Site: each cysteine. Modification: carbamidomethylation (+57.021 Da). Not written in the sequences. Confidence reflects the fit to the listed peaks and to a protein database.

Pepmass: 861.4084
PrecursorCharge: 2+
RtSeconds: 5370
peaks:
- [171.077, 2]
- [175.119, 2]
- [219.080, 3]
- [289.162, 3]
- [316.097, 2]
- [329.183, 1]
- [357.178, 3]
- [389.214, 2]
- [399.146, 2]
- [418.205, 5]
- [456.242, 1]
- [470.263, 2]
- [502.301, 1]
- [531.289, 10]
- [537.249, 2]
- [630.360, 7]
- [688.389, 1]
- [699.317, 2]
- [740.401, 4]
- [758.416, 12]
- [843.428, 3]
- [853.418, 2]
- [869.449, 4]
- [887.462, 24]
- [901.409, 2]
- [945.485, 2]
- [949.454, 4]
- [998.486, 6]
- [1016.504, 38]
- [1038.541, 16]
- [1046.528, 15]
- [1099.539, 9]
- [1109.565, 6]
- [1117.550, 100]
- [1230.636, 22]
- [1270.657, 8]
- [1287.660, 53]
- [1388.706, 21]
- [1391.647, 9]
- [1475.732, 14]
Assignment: DMSTGLTEEQVLENR
Estimated probability: 0.99
Formula: C69H116N20O29S
Error: +4.9 ppm
Intensity explained: 81%
Bond coverage: 13 of 14
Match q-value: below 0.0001
Protein: P-type sodium-transporting ATPase4 (ATP4, B9QMJ0)
Location: 196-210
Order taken from the database: D1-M2
Annotation: 175.119 -> y1+; 219.080 -> a2+; 289.162 -> y2+; 316.097 -> b3-H2O+; 357.178 -> int EQV; 418.205 -> y3+; 470.263 -> int EQVL; 531.289 -> y4+; 630.360 -> y5+; 740.401 -> y6-H2O+; 758.416 -> y6+; 869.449 -> y7-H2O+; 887.462 -> y7+; 998.486 -> y8-H2O+; 1016.504 -> y8+; 1099.539 -> y9-H2O+; 1117.550 -> y9+; 1230.636 -> y10+; 1287.660 -> y11+; 1388.706 -> y12+; 1475.732 -> y13+

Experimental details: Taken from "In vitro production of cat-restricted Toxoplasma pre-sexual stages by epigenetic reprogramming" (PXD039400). Species listed for the study: Homo sapiens and Toxoplasma gondii RH. Sample conditions: strain: RH AP2XII-1 mAID / AP2XI-2 mAID; material: infected human foreskin fibroblast cells; genotype: AP2XII-1 and AP2XI-2 conditional double knockdown (auxin-inducible degron); treatment: indole-3-acetic acid (AP2 depletion); time: 48 h; medium: DMEM with 10% fetal bovine serum. The digestion used trypsin. For these measurements the instrument was Q Exactive HF.